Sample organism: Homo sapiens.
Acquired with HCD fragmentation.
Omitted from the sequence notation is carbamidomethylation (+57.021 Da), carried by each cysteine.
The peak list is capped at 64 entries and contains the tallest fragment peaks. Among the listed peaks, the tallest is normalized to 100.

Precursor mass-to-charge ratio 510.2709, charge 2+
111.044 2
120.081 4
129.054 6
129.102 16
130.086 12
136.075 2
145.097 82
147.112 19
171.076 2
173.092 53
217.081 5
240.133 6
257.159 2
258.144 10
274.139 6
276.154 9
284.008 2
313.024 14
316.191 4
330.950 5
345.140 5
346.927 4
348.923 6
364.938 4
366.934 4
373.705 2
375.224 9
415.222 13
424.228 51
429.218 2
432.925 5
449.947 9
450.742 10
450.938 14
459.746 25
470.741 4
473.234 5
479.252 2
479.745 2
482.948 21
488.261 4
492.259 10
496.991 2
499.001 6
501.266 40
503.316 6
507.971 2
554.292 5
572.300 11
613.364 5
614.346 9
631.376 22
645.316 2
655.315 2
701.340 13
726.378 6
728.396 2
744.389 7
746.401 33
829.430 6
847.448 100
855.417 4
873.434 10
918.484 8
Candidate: TATDQKVEK (confidence 0.99)
Modifications: none
Formula: C42H74N12O17
Calculated mass: 1018.5295 Da
Precursor error: -2.2 ppm
Bonds covered: 8 of 8
Stretches of unproven order: none
What each peak is:
y1-H2O: 129.10
y1-NH3: 130.09
a2: 145.10
y1: 147.11
b2: 173.09
int(TD): 217.08
int(QK): 257.16
y2-H2O: 258.14
b3: 274.14
y2: 276.15
y5^2: 316.19
int(TDQ): 345.14
y6^2: 373.71
y3: 375.22
y7-H2O^2: 415.22
y7^2: 424.23
y8-H2O^2: 450.74
y8^2: 459.75
int(TDQK): 473.23
precursor-H2O^2: 501.27
y4: 503.32
y5-H2O: 613.36
y5-NH3: 614.35
y5: 631.38
b6: 645.32
b7-H2O: 726.38
y6-H2O: 728.40
b7: 744.39
y6: 746.40
y7: 847.45
b8-H2O: 855.42
b8: 873.43
y8: 918.48